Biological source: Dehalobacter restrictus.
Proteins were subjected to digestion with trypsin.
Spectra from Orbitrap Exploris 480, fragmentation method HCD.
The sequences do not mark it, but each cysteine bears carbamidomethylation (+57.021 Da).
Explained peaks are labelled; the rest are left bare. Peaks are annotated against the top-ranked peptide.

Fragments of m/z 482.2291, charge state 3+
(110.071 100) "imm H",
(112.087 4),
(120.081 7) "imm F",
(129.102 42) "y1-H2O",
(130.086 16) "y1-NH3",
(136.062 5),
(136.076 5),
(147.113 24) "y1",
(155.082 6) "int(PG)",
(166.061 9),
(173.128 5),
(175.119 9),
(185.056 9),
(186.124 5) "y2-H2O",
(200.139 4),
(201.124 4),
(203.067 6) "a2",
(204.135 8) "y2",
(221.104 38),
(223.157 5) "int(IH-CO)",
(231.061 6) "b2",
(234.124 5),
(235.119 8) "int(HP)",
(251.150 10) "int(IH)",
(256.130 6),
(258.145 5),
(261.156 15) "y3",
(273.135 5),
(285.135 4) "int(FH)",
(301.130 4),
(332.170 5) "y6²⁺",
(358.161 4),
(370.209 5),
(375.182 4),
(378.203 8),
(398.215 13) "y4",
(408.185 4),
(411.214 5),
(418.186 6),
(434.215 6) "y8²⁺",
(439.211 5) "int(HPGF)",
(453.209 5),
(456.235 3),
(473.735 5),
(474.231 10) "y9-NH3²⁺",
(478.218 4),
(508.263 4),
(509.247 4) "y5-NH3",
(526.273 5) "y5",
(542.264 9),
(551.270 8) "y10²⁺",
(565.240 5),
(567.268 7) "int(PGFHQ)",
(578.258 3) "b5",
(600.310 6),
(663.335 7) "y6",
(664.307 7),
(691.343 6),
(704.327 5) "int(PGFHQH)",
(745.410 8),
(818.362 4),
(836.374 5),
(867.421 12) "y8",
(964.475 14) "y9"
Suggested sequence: DDIHPGFHQHGGK (confidence 0.99)
Mods: none; Molecular formula: C63H89N21O19; Calculated monoisotopic mass: 1443.6644 Da; Precursor error: +0.8 ppm; Cleavages seen: 10 of 12; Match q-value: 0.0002; Protein match: Dinitrogenase iron-molybdenum cofactor biosynthesis protein (GQ588_01670, A0A857DFP3); Location: 110-122; Species: Dehalobacter restrictus; Measured neutral mass: 1443.665 Da; Termini: one end was not made by the enzyme; Residues the ladder does not order: G6-F7